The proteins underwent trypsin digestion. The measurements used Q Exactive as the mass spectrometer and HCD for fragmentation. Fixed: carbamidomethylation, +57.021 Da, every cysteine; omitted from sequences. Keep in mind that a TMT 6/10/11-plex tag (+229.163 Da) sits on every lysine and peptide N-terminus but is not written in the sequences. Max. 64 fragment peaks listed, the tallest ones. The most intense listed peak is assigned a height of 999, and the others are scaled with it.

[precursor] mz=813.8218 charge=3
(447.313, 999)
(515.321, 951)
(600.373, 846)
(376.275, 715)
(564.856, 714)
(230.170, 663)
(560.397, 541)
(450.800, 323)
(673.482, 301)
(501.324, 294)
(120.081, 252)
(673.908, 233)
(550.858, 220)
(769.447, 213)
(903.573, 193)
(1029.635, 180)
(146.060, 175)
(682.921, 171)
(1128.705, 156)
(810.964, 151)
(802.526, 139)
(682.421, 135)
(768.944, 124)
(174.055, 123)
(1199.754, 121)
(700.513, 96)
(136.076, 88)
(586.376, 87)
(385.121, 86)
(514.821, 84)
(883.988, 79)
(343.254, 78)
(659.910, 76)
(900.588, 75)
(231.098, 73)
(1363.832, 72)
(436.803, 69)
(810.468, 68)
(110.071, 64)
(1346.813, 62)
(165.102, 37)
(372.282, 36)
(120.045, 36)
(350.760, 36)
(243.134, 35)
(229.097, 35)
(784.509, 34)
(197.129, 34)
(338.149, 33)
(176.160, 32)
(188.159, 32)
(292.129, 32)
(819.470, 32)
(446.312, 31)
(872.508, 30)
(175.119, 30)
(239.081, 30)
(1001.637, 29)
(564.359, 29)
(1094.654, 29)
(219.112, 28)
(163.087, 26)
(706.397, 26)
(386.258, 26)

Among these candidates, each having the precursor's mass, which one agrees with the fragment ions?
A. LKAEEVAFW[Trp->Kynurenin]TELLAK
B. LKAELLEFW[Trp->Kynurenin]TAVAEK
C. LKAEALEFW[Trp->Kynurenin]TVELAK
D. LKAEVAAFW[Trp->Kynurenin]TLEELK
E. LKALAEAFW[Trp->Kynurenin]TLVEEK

(A)
Looking at matched b and y ions, we get 21 for A, 6 for B, 8 for C, 6 for D and 4 for E.

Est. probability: 90%
Peak identities: 447.313: y2; 515.321: b5^2; 600.373: b7^2; 376.275: y1; 564.856: b6^2; 230.170: cleaved tag; 560.397: y3; 450.800: b4^2; 673.482: y4; 120.081: immonium F; 673.908: b8^2; 769.447: b9^2 13C; 903.573: y6; 1029.635: b5; 1128.705: b6; 810.964: b10-NH3^2; 802.526: y5; 768.944: b9^2; 700.513: b2; 883.988: b11^2; 343.254: b1; 900.588: b4; 231.098: internal TE; 810.468: b10-H2O^2; 1346.813: b8; 350.760: b2^2; 243.134: internal EL; 784.509: y5-H2O; 338.149: internal FW[Trp->Kynurenin]; 292.129: internal W[Trp->Kynurenin]T; 819.470: b10^2; 1001.637: a5; 219.112: internal AF